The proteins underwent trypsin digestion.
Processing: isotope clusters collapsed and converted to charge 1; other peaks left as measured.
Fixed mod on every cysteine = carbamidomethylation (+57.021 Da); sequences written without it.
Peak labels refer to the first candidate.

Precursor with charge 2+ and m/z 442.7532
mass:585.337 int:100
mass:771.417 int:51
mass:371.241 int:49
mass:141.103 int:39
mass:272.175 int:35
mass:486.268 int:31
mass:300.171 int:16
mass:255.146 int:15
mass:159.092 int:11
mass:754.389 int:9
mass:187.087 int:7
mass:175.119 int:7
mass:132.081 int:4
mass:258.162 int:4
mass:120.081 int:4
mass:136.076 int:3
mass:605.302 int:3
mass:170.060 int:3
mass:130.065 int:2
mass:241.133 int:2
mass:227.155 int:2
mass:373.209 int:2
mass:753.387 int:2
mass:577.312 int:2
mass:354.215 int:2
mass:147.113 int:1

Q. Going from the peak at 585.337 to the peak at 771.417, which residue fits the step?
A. The peaks are 186.080 apart, matching tryptophan (W) with residue mass 186.079.

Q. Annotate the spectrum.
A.
| m/z | ion |
|---|---|
| 159.092 | imm W |
| 175.119 | y1 |
| 255.146 | y2-NH3 |
| 272.175 | y2 |
| 300.171 | b2 |
| 354.215 | y3-NH3 |
| 371.241 | y3 |
| 486.268 | y4 |
| 585.337 | y5 |
| 754.389 | y6-NH3 |
| 771.417 | y6 |

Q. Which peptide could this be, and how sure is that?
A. IWVDVPR [high]

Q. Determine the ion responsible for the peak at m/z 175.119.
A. Identity of m/z 175.119: y1 - the last residue (R), charge 1+.

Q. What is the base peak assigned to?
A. The signal at m/z 585.337 corresponds to y5, namely the last 5 residues (VDVPR), charge 1+.